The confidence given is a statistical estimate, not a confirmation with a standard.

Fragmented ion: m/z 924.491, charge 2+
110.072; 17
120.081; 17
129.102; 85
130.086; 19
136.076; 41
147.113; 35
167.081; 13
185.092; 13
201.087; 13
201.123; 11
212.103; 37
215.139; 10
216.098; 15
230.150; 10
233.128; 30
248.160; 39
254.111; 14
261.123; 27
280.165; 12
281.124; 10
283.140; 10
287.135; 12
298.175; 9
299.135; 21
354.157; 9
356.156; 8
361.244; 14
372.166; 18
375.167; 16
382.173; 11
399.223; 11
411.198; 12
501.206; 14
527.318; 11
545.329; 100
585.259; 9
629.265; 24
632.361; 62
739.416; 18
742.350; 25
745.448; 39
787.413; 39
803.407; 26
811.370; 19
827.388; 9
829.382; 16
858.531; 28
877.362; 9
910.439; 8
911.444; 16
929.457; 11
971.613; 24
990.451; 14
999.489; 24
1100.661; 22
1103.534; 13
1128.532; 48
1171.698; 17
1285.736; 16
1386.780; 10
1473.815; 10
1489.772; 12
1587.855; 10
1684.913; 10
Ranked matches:
1. YPNSTNAELILSPSLTK	0.99
Modified residues: none | Elemental formula: C82H134N20O28 | Theoretical neutral mass: 1846.9676 Da | Matched intensity: 68% | Cleavages seen: 15 of 16 | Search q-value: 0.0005 | Taxon: Spodoptera frugiperda | Precursor neutral mass: 1846.967 Da | Order not fixed by the main ion series: P13-S14
Assigned peaks: 545.33 = y5; 129.10 = y1-H2O; 632.36 = y6; 136.08 = Imm-Y; 248.16 = y2; 745.45 = y7; 212.10 = int. PN; 147.11 = y1; 233.13 = a2; 858.53 = y8; 261.12 = b2; 971.61 = y9; 1100.66 = y10; 299.14 = int. PNS; 130.09 = y1-NH3; 1171.70 = y11; 1285.74 = y12; 375.17 = b3; 216.10 = int. TN; 361.24 = y3; 990.45 = b9; 185.09 = int. SP; 201.09 = int. AE; 1103.53 = b10; 167.08 = int. SP-H2O; 287.14 = int. TNA; 280.17 = int. LSP-H2O; 201.12 = int. LS; 527.32 = y5-H2O; 399.22 = int. PSLT; 1386.78 = y13; 1473.82 = y14; 215.14 = int. LT; 230.15 = y2-H2O; 1587.86 = y15; 1684.91 = y16; 281.12 = int. PNS-H2O; 298.18 = int. LSP; 877.36 = b8; 585.26 = int. PNSTNA

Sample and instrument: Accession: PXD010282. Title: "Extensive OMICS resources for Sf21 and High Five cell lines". Species in the dataset: Spodoptera frugiperda and Trichoplusia ni. Conditions of this sample: strain: Sf21; material: cells; extract: tryptic peptides, high pH reversed-phase prefractionated; method: MaxQuant Andromeda peak list, HCD FTMS. Proteolysis: trypsin. Fragment peaks have been charge-reduced to 1+ wherever their charge could be determined.